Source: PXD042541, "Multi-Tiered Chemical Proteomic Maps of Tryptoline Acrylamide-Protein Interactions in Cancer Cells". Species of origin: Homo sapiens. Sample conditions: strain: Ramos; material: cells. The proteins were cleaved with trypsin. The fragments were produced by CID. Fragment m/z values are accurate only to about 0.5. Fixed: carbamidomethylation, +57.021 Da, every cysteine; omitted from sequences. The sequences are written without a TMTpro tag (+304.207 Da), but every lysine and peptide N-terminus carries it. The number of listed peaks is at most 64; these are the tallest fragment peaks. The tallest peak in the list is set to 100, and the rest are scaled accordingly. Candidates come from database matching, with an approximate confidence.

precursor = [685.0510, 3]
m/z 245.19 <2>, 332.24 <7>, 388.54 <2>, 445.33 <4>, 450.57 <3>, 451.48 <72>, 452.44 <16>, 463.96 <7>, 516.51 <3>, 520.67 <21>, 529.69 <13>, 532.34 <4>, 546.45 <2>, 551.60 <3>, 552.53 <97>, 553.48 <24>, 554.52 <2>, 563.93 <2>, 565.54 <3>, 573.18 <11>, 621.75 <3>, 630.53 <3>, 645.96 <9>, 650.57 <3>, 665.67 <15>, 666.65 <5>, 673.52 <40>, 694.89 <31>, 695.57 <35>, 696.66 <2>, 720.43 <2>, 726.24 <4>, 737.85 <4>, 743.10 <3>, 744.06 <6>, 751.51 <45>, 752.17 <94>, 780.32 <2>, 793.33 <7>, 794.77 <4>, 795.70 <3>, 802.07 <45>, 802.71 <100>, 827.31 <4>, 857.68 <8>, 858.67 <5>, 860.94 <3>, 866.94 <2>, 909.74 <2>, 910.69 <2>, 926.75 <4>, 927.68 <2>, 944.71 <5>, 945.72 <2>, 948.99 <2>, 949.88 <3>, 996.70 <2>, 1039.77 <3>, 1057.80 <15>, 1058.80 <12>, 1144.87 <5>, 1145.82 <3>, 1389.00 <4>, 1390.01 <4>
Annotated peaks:
y1	451.48
y2	552.53
y3	665.67
y4	794.77
y5	909.74
y6	996.70
b2	565.54
b4	857.68
b5	944.71
b6	1057.80
b6++	529.69
b7	1144.87
b7++	573.18
b8++	630.53
b9	1389.00
b9++	694.89
b10++	751.51
b5-H2O	926.75
b6-H2O	1039.77
b6-H2O++	520.67
y2 iso1	553.48
b4 iso1	858.67
b5-H2O iso1	927.68
b5 iso1	945.72
b6 iso1	1058.80
b7 iso1	1145.82
b9 iso1	1390.01
Shortlist: {"FLEYSISDEITK": "confident, 99%"}
Precursor error: +1.7 ppm | Share of listed intensity explained: 49% | Protein match: Mini-chromosome maintenance complex-binding protein (MCMBP, Q9BTE3)